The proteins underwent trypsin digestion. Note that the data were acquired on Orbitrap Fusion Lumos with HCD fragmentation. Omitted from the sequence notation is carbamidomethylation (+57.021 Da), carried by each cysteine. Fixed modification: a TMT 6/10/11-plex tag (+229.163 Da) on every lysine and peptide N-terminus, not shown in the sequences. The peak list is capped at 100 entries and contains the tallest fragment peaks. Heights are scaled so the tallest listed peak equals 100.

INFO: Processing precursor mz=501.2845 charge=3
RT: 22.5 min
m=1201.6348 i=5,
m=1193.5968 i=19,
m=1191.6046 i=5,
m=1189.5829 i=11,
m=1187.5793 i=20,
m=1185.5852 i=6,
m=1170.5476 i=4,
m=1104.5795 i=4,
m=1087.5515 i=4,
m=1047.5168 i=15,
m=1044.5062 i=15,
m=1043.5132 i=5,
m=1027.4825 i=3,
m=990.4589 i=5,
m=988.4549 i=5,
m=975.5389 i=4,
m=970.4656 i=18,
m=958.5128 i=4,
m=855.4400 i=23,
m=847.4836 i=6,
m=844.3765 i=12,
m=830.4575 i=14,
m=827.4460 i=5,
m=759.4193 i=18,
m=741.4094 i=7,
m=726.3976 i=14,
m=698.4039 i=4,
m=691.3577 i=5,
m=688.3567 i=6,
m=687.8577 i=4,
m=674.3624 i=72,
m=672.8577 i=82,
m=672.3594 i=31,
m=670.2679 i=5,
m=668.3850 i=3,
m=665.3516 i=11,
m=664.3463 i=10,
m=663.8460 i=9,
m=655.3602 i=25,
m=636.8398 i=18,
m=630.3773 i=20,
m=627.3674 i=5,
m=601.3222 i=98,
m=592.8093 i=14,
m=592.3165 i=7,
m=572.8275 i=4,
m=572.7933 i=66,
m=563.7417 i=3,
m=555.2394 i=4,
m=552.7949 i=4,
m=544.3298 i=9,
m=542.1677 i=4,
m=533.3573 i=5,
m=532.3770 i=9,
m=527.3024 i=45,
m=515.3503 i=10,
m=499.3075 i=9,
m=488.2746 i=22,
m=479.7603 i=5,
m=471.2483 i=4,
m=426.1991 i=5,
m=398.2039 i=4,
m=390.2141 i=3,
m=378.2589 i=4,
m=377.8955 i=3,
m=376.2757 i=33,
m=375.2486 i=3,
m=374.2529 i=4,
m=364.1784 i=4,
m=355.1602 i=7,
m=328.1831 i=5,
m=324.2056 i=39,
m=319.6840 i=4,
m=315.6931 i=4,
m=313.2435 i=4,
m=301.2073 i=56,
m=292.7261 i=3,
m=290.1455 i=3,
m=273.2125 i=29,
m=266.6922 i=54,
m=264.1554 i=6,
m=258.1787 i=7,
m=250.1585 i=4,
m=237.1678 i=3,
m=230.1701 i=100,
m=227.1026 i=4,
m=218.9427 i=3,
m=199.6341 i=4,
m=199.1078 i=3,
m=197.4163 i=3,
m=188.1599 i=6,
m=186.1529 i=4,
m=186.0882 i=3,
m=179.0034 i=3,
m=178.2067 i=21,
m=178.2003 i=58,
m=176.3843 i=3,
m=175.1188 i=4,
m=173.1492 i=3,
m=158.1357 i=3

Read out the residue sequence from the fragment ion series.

The neutral mass of the precursor (m/z 501.2845, 3+) is 1500.832 Da.

Take water plus a proton (19.018) as the start and read the y series from the C-terminus:
y1 376.2757: +357.2579 = K(+229.16)
y2 532.3770: +156.1013 = R
y 847.4836: +315.1066 = a gap that may be E + W (this step gives no order)
y 975.5389: +128.0553 = Q
y 1104.5795: +129.0406 = E
y 1201.6348: +97.0553 = P
The gap from the last y ion to the whole peptide (MH+) is 300.20, which corresponds to A with the terminal +229.16

Here is the b series, read from the N-terminus and starting from a proton (1.007):
b1 301.2073: +300.2000 = A with the terminal +229.16
b3 527.3024: +226.0951 = a gap that may be E + P (this step gives no order)
b4 655.3602: +128.0578 = Q
b5 726.3976: +71.0374 = A
b6 855.4400: +129.0424 = E
b7 970.4656: +115.0256 = D
The whole peptide (MH+ - H2O) lies 513.36 above the last b ion, matching a gap that may be K(+229.16) + R (this step gives no order)

Spectrum assigned to APEQAEDRK (calc. 1500.830 Da).

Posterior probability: 0.99
Identified fragments:
376.2757,y(1) +K
532.3770,y(2) +R
266.6922,y(2)^2
324.2056,y(3)^2 +D
847.4836,y(5) +AE
975.5389,y(6) +Q
488.2746,y(6)^2
1104.5795,y(7) +E
552.7949,y(7)^2
1201.6348,y(8) +P
601.3222,y(8)^2
301.2073,b(1) +A
527.3024,b(3) +PE
655.3602,b(4) +Q
726.3976,b(5) +A
855.4400,b(6) +E
970.4656,b(7) +D
515.3503,y(2)-NH3
258.1787,y(2)-NH3^2
630.3773,y(3)-NH3
315.6931,y(3)-NH3^2
759.4193,y(4)-NH3
830.4575,y(5)-NH3
958.5128,y(6)-NH3
479.7603,y(6)-NH3^2
1087.5515,y(7)-NH3
592.3165,y(8)-H2O^2
592.8093,y(8)-NH3^2
273.2125,a(1)
499.3075,a(3)
627.3674,a(4)
698.4039,a(5)
827.4460,a(6)
199.1078,int. PE-CO
227.1026,int. PE
355.1602,int. PEQ
426.1991,int. PEQA
555.2394,int. PEQAE
670.2679,int. PEQAED
230.1701,tag ion